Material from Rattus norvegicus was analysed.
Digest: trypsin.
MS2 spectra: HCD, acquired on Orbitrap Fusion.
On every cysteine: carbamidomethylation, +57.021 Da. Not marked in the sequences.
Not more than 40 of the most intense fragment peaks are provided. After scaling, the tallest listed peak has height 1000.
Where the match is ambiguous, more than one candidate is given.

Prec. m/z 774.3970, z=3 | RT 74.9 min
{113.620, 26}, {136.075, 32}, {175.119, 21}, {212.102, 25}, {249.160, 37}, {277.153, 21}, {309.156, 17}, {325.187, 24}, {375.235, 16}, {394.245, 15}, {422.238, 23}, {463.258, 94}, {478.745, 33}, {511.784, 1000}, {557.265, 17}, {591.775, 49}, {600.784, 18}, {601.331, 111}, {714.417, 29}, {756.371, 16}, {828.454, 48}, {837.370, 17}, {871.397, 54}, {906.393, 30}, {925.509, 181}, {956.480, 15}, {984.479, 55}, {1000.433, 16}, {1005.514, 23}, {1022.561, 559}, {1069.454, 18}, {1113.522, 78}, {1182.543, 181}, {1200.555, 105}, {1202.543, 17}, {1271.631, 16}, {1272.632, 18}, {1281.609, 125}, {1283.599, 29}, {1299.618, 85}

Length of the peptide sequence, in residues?
It contains 20 residues.

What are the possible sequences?
LYLDHNDLESVPPNLPESLR, probability 99%

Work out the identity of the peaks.
y1 = 175.119, y3 = 375.235, y5 = 601.331, y6 = 714.417, y7 = 828.454, y8 = 925.509, y8++ = 463.258, y9 = 1022.561, y9++ = 511.784, b2 = 277.153, b6 = 756.371, b7 = 871.397, b8 = 984.479, b9 = 1113.522, b9++ = 557.265, b10 = 1200.555, b10++ = 600.784, b11 = 1299.618, b10-H2O = 1182.543, b10-H2O++ = 591.775, b11-H2O = 1281.609, a2 = 249.160, a8 = 956.480, a11 = 1271.631, int. PN = 212.102, int. PPN = 309.156, int. PNL = 325.187, int. PPNL = 422.238, Y immonium = 136.075, a11 iso1 = 1272.632

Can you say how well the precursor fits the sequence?
The m/z should be 774.3973 in theory, so the error is -0.3 ppm.

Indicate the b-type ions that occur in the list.
b2, b6, b7, b8, b9, b10 and b11.